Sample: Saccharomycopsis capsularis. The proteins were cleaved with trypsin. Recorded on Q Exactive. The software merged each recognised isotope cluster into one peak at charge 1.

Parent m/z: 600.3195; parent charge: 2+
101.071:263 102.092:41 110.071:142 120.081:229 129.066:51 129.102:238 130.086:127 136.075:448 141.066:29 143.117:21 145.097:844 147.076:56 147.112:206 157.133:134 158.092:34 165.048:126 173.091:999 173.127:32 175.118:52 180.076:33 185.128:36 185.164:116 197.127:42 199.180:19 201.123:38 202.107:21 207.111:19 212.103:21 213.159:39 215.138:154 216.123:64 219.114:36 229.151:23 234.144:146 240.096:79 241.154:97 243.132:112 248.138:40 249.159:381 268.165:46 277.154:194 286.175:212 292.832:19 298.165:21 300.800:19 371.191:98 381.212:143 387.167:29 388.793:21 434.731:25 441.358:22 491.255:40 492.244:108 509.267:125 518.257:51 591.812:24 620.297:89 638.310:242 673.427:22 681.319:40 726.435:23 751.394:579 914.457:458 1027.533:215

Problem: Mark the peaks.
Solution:
y1 +K	147.112
y2 +S	234.144
y3 +F	381.212
y4 +Q	509.267
y5 +E	638.310
y6 +L	751.394
y7 +Y	914.457
y8 +L	1027.533
b2 +TA	173.091
b3 +L	286.175
y1-H2O	129.102
y1-NH3	130.086
y4-H2O	491.255
y4-NH3	492.244
y5-H2O	620.297
b3-H2O	268.165
a2	145.097
internal-AL-CO	157.133
internal-AL	185.128
internal-LE-CO	215.138
internal-LE	243.132
internal-LY-CO	249.159
internal-LY	277.154
internal-LEQ	371.191
internal-LEQF	518.257
imm Q	101.071
imm F	120.081
imm Y	136.075

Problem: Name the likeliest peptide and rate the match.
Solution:
1) TALYLEQFSK: very high